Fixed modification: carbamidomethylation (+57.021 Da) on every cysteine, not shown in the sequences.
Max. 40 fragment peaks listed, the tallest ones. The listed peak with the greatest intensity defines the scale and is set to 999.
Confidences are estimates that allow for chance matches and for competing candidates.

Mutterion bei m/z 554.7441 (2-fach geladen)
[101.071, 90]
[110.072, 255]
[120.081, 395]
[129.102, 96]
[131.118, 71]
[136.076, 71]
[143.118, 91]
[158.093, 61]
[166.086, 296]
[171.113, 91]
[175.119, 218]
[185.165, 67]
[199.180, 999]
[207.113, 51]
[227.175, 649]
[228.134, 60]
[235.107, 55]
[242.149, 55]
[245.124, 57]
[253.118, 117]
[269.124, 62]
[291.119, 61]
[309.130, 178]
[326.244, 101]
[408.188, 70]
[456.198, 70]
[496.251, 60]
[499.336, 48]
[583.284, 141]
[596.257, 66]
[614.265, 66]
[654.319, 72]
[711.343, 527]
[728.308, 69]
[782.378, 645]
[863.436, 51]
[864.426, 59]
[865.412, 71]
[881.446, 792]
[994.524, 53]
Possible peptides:
1. NGHFGTNQSF, probability 99%
PTMs: none; Elemental formula: C48H65N15O16; Monoisotopic mass: 1107.4734 Da; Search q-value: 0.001; Taxon: Neurospora crassa; Measured neutral mass: 1107.474 Da; Peptide ends: one end was not made by the enzyme; Residues the ladder does not order: N1-H3, G5-T6
Annotation: 166.086 = y1 | 253.118 = y2 | 309.130 = b3 | 456.198 = b4 | 614.265 = b6 | 728.308 = b7 | 235.107 = y2-H2O | 291.119 = b3-H2O | 101.071 = immonium Q | 110.072 = immonium H | 120.081 = immonium F

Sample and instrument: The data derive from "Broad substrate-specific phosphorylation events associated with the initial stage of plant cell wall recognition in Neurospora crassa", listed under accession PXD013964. The sample was taken from Neurospora crassa. Sample details: strain: FGSC 2489; genotype: wild type; medium: Vogel's salts, pre-grown on 2% sucrose; treatment: glucomannodextrins; dose: 2 mM; time: 2 minute. Digest: trypsin. The instrument used was Q Exactive.